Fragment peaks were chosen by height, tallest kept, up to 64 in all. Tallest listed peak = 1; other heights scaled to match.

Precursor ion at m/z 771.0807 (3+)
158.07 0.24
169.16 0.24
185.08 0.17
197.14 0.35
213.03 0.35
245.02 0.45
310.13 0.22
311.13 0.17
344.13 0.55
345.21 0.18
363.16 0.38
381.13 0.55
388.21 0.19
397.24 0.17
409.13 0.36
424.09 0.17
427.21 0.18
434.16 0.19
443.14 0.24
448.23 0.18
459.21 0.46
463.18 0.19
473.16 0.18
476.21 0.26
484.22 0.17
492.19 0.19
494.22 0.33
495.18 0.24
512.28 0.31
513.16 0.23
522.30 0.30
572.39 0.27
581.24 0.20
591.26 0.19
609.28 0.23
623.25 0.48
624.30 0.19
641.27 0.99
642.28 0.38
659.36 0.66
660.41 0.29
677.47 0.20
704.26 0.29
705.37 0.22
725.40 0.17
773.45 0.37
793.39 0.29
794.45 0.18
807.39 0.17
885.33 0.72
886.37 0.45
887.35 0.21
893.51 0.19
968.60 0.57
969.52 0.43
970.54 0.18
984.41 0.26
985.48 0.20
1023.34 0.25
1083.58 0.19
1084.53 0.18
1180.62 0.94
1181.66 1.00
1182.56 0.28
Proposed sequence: EPATLEPM[+15.9949]VFPDPVISIAVAAK 98%
Modified residues: oxidation on M8
Calculated mass: 2310.2181 Da
Precursor error: +0.9 ppm
Cleavages seen: 11 of 21
Order not fixed by the main ion series: E1-L5, P7-M8, P13-I15, V19-K22
Peak annotations: 641.27 b6 | 1180.62 y12 | 885.33 b8 | 659.36 y7 | 968.60 y10 | 381.13 b4-H2O | 623.25 b6-H2O | 459.21 y5 | 886.37 b8 isotope | 969.52 y10 isotope | 642.28 b6 isotope | 494.22 b5-H2O | 512.28 b5 | 660.41 y7 isotope | 572.39 y6 | 984.41 b9 | 985.48 b9 isotope | 624.30 b6-H2O isotope | 1083.58 y11 | 388.21 y4 | 591.26 y12 2+ | 484.22 a5

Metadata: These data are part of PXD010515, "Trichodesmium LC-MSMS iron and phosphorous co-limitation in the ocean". The sample was taken from Trichodesmium erythraeum IMS101. The sample: strain: IMS101. Proteolysis was carried out with trypsin. Instrument = Orbitrap Fusion. Fragment masses are of low resolution, good to about 0.5 m/z.